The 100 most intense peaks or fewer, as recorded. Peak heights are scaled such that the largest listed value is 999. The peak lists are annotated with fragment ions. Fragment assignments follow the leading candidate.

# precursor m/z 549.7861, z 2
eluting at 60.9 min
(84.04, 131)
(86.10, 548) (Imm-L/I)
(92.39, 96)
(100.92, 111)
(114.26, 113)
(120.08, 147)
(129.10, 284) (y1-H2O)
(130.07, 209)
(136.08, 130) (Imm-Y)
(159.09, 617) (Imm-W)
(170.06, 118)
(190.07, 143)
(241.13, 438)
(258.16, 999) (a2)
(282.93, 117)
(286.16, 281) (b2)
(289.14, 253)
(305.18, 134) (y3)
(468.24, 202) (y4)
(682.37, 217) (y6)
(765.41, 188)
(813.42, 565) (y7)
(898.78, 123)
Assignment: WVMTLYASK
P(correct): 99%
Other contenders: n/a
Mods: none
Chemical formula: C52H79N11O13S
Monoisotopic mass: 1097.5580 Da
Error: -0.3 ppm
Explained intensity: 65%
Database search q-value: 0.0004
From protein: Dehydrogenase/reductase (SDR family) member 1 (DHRS1, Q2KIS4)
Location: 303-311
Protein's organism: Bos taurus
Neutral mass: 1097.558 Da

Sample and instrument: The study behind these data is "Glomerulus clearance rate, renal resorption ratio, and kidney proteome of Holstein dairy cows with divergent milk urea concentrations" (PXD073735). The sample was obtained from Bos taurus. Conditions of this sample: strain: German Holstein; material: kidney cortex and medulla; medium: total mixed ration, 15% crude protein. Proteolytic enzyme: trypsin. Run on Q Exactive HF.